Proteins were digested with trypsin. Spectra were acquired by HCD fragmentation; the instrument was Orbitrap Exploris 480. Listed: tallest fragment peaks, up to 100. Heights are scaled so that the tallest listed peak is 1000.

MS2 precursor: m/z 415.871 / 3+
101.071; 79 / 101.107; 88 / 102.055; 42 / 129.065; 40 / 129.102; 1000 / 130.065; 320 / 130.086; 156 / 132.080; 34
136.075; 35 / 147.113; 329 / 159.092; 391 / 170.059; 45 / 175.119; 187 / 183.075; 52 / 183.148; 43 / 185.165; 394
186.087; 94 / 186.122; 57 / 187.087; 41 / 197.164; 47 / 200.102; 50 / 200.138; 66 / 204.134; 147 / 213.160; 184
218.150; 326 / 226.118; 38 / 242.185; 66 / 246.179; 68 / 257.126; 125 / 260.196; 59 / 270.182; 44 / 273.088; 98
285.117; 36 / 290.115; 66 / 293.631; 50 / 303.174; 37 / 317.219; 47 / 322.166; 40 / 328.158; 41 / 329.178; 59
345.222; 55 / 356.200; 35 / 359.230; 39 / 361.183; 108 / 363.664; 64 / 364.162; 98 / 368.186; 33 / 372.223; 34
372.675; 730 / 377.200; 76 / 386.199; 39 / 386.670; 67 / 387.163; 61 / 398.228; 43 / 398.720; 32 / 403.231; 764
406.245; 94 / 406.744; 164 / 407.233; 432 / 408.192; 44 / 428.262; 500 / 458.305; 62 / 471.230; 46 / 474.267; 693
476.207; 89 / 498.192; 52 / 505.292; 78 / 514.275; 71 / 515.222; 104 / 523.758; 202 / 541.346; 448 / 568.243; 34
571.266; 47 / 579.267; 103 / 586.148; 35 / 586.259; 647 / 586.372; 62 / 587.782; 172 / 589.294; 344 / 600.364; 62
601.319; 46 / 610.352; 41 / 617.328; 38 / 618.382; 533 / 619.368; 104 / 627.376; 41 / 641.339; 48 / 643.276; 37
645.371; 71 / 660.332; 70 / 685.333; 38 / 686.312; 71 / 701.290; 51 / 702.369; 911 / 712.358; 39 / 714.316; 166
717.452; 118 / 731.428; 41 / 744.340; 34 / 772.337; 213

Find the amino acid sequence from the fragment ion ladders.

Precursor record: m/z 415.871 | charge 3+ | neutral mass 1244.591 Da.

Beginning at water plus a proton (19.018), read the y ions from the C-terminus:
y1 147.113: +128.095 = K
y2 218.150: +71.037 = A
y4 403.231: +185.081 = maybe A + N, or G + Q; order not shown
y5 474.267: +71.036 = A
From the last y ion to the whole peptide (MH+): 771.33 = a gap, left open

b series read N-terminus first; origin at a proton (1.007):
b2 200.102: +199.095 = maybe A + Q; order not shown
b3 356.200: +156.098 = R
b4 471.230: +115.030 = D
b5 586.259: +115.029 = D
b6 772.337: +186.078 = W

Combined: <gap 199.095>RDDWA<gap 185.081>AK. These steps give only the mass of each gap.

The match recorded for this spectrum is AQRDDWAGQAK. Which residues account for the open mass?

199.095 Da is AQ, whose residues add up to 199.096.
185.081 Da is GQ, whose residues add up to 185.080.
The whole peptide comes to 1244.590 Da, against 1244.591 measured.

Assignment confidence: confident
Ions assigned:
101.071: Q immonium
101.107: K immonium
129.102: y1-H2O
130.086: y1-NH3
147.113: y1
159.092: W immonium
183.075: b2-NH3
200.102: b2
200.138: y2-H2O
218.150: y2
257.126: int AGQ
285.117: b5-NH3++
293.631: b5++
322.166: y6-NH3++
329.178: y3-NH3
356.200: b3
386.199: y4-NH3
386.670: b6++
387.163: int RDD
403.231: y4
471.230: b4
474.267: y5
515.222: int QRDD
523.758: y9++
568.243: b5-H2O
579.267: y10-NH3++
586.259: b5
587.782: y10++
744.340: a6
772.337: b6